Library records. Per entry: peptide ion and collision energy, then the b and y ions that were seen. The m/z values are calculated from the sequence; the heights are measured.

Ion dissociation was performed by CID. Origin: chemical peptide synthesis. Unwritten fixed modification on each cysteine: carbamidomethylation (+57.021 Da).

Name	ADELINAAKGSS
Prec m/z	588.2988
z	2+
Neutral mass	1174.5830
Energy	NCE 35
No.	Ion m/z	Abundance	Annotation
1	535.7775	100.0	b11 2+
2	634.3155	68.1	y7
3	542.2820	46.8	b5
4	552.7802	46.8	y11 2+
5	747.3995	38.3	y8
6	926.4942	31.9	b9
7	429.1980	27.7	b4
8	449.2354	25.5	y5
9	520.2725	25.5	y6
10	798.3992	25.5	b8
11	378.1983	23.4	y4
12	983.5156	21.3	b10
13	727.3621	17.0	b7
14	492.2614	10.6	b10 2+
15	656.3250	10.6	b6
16	860.4836	10.6	y9
17	1070.5476	10.6	b11
18	187.0713	8.5	b2
19	316.1139	8.5	b3
20	495.2667	8.5	y10 2+
21	989.5262	8.5	y10
22	250.1034	6.4	y3
23	430.7455	6.4	y9 2+
24	317.6614	4.3	y7 2+
25	374.2034	4.3	y8 2+
26	463.7507	4.3	b9 2+

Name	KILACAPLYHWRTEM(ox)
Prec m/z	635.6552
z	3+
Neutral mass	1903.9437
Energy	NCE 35
No.	Ion m/z	Abundance	Annotation
1	832.3896	100.0	y13 2+
2	888.9316	65.0	y14 2+
3	775.8476	32.0	y12 2+
4	740.3290	18.0	y11 2+
5	738.3239	16.0	y5
6	875.3829	10.0	y6
7	438.1951	9.0	y6 2+
8	584.3208	7.0	b10 2+
9	552.2446	6.0	y4
10	624.7952	6.0	y9 2+
11	870.4561	6.0	b14 2+
12	1030.5754	6.0	b9
13	867.5121	5.0	b8
14	1248.5830	5.0	y9
15	657.3752	4.0	b6
16	1038.4462	4.0	y7
17	586.3381	3.0	b5
18	660.3137	3.0	y10 2+
19	677.3605	3.0	b11 2+
20	242.1863	2.0	b2
21	355.2704	2.0	b3
22	426.3075	2.0	b4
23	519.7267	2.0	y7 2+
24	755.4110	2.0	b12 2+
25	576.2687	1.0	y8 2+

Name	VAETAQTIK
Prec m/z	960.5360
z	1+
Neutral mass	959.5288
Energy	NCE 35
No.	Ion m/z	Abundance	Annotation
1	661.3879	100.0	y6
2	472.2402	50.0	b5
3	790.4305	46.0	y7
4	701.3464	45.0	b7
5	489.3031	39.0	y4
6	814.4305	38.0	b8
7	560.3402	32.0	y5
8	361.2445	28.0	y3
9	600.2988	21.0	b6
10	401.2031	12.0	b4
11	861.4677	9.0	y8
12	300.1554	8.0	b3

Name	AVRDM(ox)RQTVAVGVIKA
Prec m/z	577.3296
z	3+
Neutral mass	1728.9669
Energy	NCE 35
No.	Ion m/z	Abundance	Annotation
1	756.9194	100.0	b14 2+
2	644.8739	29.0	y12 2+
3	700.3774	26.0	b13 2+
4	442.2408	19.0	b4
5	650.8431	10.0	b12 2+
6	218.1499	4.0	y2
7	622.3324	2.0	b11 2+
8	331.2340	1.0	y3
9	571.3562	1.0	y11 2+

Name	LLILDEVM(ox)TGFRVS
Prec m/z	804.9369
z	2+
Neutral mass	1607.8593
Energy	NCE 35
No.	Ion m/z	Abundance	Annotation
1	702.8814	100.0	b12 2+
2	752.4156	39.0	b13 2+
3	666.3569	17.0	y6
4	1156.5303	16.0	y10
5	361.2194	13.0	y3
6	1248.6544	12.0	b11
7	565.3093	11.0	y5
8	813.3923	10.0	y7
9	943.5169	10.0	b8
10	691.8528	9.0	y12 2+
11	1269.6144	9.0	y11
12	508.2878	8.0	y4
13	748.3949	8.0	y13 2+
14	796.4815	7.0	b7
15	912.4608	7.0	y8
16	1041.5034	7.0	y9
17	340.2595	6.0	b3
18	1044.5646	6.0	b9
19	568.3705	5.0	b5
20	1101.5861	5.0	b10
21	453.3435	4.0	b4
22	697.4131	4.0	b6
23	1404.7555	4.0	b12
24	1382.6985	3.0	y12
25	635.3108	2.0	y11 2+

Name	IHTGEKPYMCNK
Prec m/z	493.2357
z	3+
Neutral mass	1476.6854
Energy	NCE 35
No.	Ion m/z	Abundance	Annotation
1	614.2784	100.0	y10 2+
2	251.1503	27.0	b2
3	406.6751	19.0	y6 2+
4	563.7546	14.0	y9 2+
5	666.3569	7.0	b6
6	812.3430	7.0	y6
7	682.8079	5.0	y11 2+
8	352.1979	3.0	b3
9	470.7226	3.0	y7 2+
10	552.2269	3.0	y4
11	333.6821	2.0	b6 2+
12	715.2902	2.0	y5
13	421.1864	1.0	y3
14	538.2620	1.0	b5

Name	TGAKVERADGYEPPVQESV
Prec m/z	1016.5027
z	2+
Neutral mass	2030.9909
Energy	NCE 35
No.	Ion m/z	Abundance	Annotation
1	1277.6121	100.0	b12
2	755.3934	91.0	y7
3	914.4472	19.0	b17 2+
4	928.4847	18.0	b9
5	957.9633	14.0	b18 2+
6	1148.5695	13.0	b11
7	849.9259	8.0	b16 2+
8	1570.7860	8.0	b15
9	785.8966	7.0	b15 2+
10	1104.5208	5.0	y10
11	884.4360	4.0	y8
12	658.3406	3.0	y6
13	901.9496	3.0	y16 2+
14	985.5061	3.0	b10
15	1374.6648	3.0	b13
16	742.4206	2.0	b7
17	1446.6859	2.0	y13
18	1575.7285	2.0	y14
19	813.4577	1.0	b8
20	937.4681	1.0	y17 2+

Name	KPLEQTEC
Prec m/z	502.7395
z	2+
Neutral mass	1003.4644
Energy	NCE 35
No.	Ion m/z	Abundance	Annotation
1	826.4305	100.0	b7
2	179.0485	43.6	y1
3	697.3879	18.2	b6
4	596.3402	16.4	b5
5	468.2816	14.6	b4
6	409.1388	12.7	y3
7	537.1973	10.9	y4
8	339.2391	9.1	b3
9	226.1550	7.3	b2
10	308.0911	7.3	y2
11	666.2399	5.5	y5
12	779.3240	5.5	y6
13	413.7189	3.6	b7 2+

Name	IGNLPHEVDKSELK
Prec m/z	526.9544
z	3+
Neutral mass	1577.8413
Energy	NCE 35
No.	Ion m/z	Abundance	Annotation
1	733.3859	100.0	y13 2+
2	591.3117	85.2	y10 2+
3	704.8752	62.5	y12 2+
4	660.3331	46.6	b12 2+
5	647.8537	27.3	y11 2+
6	285.1557	13.6	b3
7	260.1969	12.5	y2
8	398.2398	9.1	b4
9	542.7853	6.8	y9 2+
10	604.3665	6.8	y5
11	716.8752	6.8	b13 2+
12	171.1128	4.5	b2
13	381.2007	3.4	b7 2+
14	409.7346	3.4	y7 2+
15	474.2558	3.4	y8 2+
16	476.2715	3.4	y4
17	818.4618	3.4	y7
18	302.6869	2.3	y5 2+
19	488.2484	2.3	b9 2+
20	495.2926	2.3	b5
21	595.8118	2.3	b11 2+
22	632.3515	2.3	b6
23	719.3934	2.3	y6
24	761.3940	2.3	b7
25	947.5044	2.3	y8
26	552.2958	1.1	b10 2+
27	975.4894	1.1	b9

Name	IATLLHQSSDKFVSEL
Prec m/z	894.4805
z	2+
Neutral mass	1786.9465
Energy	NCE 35
No.	Ion m/z	Abundance	Annotation
1	720.8959	100.0	b13 2+
2	828.9332	97.8	b15 2+
3	671.3617	46.1	b12 2+
4	1066.5527	38.5	b10
5	764.4119	37.4	b14 2+
6	722.4083	34.1	y6
7	1276.6168	28.6	y11
8	649.4032	24.2	b6
9	777.4617	24.2	b7
10	864.4938	19.8	b8
11	1194.6477	19.8	b11
12	1440.7845	18.7	b13
13	1011.4993	16.5	y9
14	837.4352	13.2	y7
15	837.9385	13.2	y15 2+
16	802.4199	11.0	y14 2+
17	1139.5579	11.0	y10
18	951.5258	8.8	b9
19	597.8275	7.7	b11 2+
20	1341.7162	7.7	b12
21	399.2602	6.6	b4
22	594.3134	6.6	y5
23	924.4673	6.6	y8
24	1389.7009	6.6	y12
25	638.8120	5.5	y11 2+
26	751.8961	5.5	y13 2+
27	512.3442	4.4	b5
28	286.1761	3.3	b3
29	348.1765	3.3	y3
30	447.2449	3.3	y4
31	695.3541	3.3	y12 2+
32	462.7373	2.2	y8 2+
33	570.2826	2.2	y10 2+
34	1527.8165	2.2	b14
35	1502.7849	1.1	y13

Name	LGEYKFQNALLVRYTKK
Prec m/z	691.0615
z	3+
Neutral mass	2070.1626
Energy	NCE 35
No.	Ion m/z	Abundance	Annotation
1	963.0358	100.0	b16 2+
2	740.9354	45.0	y12 2+
3	886.5145	33.0	y14 2+
4	804.9828	29.0	y13 2+
5	898.9883	20.0	b15 2+
6	907.5724	16.0	y7
7	979.5466	11.0	y16 2+
8	794.4883	8.0	y6
9	951.0358	7.0	y15 2+
10	300.1554	5.0	b3
11	463.2187	5.0	b4
12	766.9328	5.0	b13 2+
13	848.4645	5.0	b14 2+
14	980.4836	5.0	b8
15	1020.6564	5.0	y8
16	1051.5208	5.0	b9
17	603.3719	4.0	y10 2+
18	667.4012	4.0	y11 2+
19	738.3821	4.0	b6
20	866.4407	4.0	b7
21	526.2640	3.0	b9 2+
22	1164.6047	3.0	b10
23	1376.7573	3.0	b12
24	510.8318	2.0	y8 2+
25	539.3188	2.0	y4
26	546.3504	2.0	y9 2+
27	695.4199	2.0	y5
28	1277.6888	2.0	b11
29	275.2078	1.0	y2
30	454.2898	1.0	y7 2+
31	490.7455	1.0	b8 2+
32	582.8060	1.0	b10 2+

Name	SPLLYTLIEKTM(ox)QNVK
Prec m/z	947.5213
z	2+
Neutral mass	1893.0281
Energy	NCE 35
No.	Ion m/z	Abundance	Annotation
1	993.5034	100.0	y8
2	1158.6769	100.0	b10
3	864.4608	91.7	y7
4	901.5393	83.3	b8
5	736.3658	75.0	y6
6	904.0053	75.0	y15 2+
7	1106.5874	75.0	y9
8	874.4686	58.3	b15 2+
9	1030.5819	58.3	b9
10	1219.6715	58.3	y10
11	1320.7191	58.3	y11
12	1483.7825	41.7	y12
13	742.3949	33.3	y12 2+
14	788.4553	33.3	b7
15	798.9369	33.3	y13 2+
16	855.4789	33.3	y14 2+
17	1259.7246	33.3	b11
18	574.3235	25.0	b5
19	635.3181	25.0	y5
20	675.3712	25.0	b6
21	767.9129	25.0	b13 2+
22	411.2602	16.7	b4
23	488.2827	16.7	y4
24	553.7974	16.7	y9 2+
25	630.3659	16.7	b11 2+
26	660.8632	16.7	y11 2+
27	703.8836	16.7	b12 2+
28	824.9344	16.7	b14 2+
29	298.1761	8.3	b3
30	360.2242	8.3	y3
31	1406.7600	8.3	b12
32	1747.9299	8.3	b15

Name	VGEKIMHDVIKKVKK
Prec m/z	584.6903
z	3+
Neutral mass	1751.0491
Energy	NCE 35
No.	Ion m/z	Abundance	Annotation
1	803.4791	100.0	b14 2+
2	739.4316	47.9	b13 2+
3	455.7262	43.8	b8 2+
4	669.9182	35.4	y11 2+
5	505.2604	25.0	b9 2+
6	689.8974	22.9	b12 2+
7	826.9976	20.8	y14 2+
8	421.8129	18.8	y7 2+
9	733.9656	18.8	y12 2+
10	910.4451	18.8	b8
11	527.3188	16.7	b5
12	547.8558	16.7	y9 2+
13	613.3761	16.7	y10 2+
14	743.5502	14.6	y6
15	561.8024	12.5	b10 2+
16	630.4661	10.4	y5
17	795.4182	10.4	b7
18	502.3712	8.3	y4
19	658.3593	8.3	b6
20	798.4869	8.3	y13 2+
21	842.6186	8.3	y7
22	414.2347	6.2	b4
23	479.3264	6.2	y8 2+
24	625.8499	6.2	b11 2+
25	1122.5975	6.2	b10
26	286.1397	4.2	b3
27	374.2762	4.2	y3
28	398.2127	4.2	b7 2+
29	957.6455	4.2	y8
30	1009.5135	4.2	b9